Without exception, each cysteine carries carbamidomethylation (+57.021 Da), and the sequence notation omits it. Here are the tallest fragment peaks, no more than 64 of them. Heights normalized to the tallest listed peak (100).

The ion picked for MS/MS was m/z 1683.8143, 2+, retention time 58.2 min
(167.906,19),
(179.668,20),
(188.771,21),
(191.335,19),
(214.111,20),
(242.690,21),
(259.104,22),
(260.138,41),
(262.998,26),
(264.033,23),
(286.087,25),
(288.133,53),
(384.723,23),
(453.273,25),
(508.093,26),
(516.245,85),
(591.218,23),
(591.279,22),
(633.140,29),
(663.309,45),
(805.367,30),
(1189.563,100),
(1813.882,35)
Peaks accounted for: {"y7": 805.37, "y11": 1189.56, "b2": 288.13, "b4": 516.25, "b5": 663.31, "a2": 260.14}
Rank 1: [Delta:H(2)C(2)]-NFLDFVNPNSLEIVTGYVEPSLSTAQNEDK
Confidence in the match: tentative

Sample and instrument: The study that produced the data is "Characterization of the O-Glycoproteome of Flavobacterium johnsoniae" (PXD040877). Sample origin: Flavobacterium johnsoniae UW101. Sample conditions: strain: UW101; material: soluble fraction; extract: SDS-PAGE gel bands, trypsin digest. Proteins were cut into peptides with trypsin. The spectra were recorded on Orbitrap Fusion Lumos.